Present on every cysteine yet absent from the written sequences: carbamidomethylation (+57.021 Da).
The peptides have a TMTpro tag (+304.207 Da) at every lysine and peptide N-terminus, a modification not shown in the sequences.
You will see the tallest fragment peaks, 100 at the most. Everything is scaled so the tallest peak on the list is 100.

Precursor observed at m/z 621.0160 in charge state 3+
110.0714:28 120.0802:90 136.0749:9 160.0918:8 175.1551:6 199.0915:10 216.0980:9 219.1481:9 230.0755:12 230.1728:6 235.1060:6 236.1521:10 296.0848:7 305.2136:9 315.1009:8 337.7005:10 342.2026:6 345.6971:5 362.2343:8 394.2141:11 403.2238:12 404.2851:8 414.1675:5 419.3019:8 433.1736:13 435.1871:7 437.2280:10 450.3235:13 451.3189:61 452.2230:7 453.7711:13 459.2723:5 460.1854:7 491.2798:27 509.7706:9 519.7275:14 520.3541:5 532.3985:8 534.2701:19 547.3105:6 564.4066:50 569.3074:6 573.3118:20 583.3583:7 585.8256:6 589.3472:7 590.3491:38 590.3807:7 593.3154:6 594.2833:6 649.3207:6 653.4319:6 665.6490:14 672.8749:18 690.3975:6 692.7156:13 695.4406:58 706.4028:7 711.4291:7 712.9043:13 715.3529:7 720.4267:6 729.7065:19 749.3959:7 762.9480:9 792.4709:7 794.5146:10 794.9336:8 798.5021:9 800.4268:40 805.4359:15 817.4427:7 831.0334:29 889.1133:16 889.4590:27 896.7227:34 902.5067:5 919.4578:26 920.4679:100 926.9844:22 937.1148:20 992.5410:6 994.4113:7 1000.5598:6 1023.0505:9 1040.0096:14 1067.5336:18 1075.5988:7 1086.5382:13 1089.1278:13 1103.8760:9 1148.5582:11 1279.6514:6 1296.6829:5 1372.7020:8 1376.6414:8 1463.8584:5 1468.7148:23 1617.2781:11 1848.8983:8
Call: GEVTNDFVMLK (prob. 99%)
Mods: only the fixed ones | Chemical formula: C71[13C]14H139N15[15N]4O24S | Theoretical neutral mass: 1860.0312 Da | Protein match: Large ribosomal subunit protein uL3 (RPL3, P39023) | Position in protein: 324-334 | Protein's organism: Homo sapiens | Measured neutral mass: 1860.026 Da | Cleavage: one end was not made by the enzyme | Residues the ladder does not order: none
Assigned peaks:
920.4679,b6
120.0802,immonium F
451.3189,y1
695.4406,y3
564.4066,y2
590.3491,b3
491.2798,b2
1067.5336,b7
805.4359,b5
794.5146,y4
305.2136,intact tag
362.2343,b1
585.8256,y7^2+
1279.6514,b9-18

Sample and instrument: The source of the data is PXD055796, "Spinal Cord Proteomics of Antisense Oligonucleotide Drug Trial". Biological source: Homo sapiens. Experimental condition: run type: fraction series; material: spinal cord tissue; extract: high-pH reversed-phase peptide fraction; fraction: 86. The protein sample was treated with trypsin for digestion. The instrument was Orbitrap Astral, and the fragmentation method was HCD.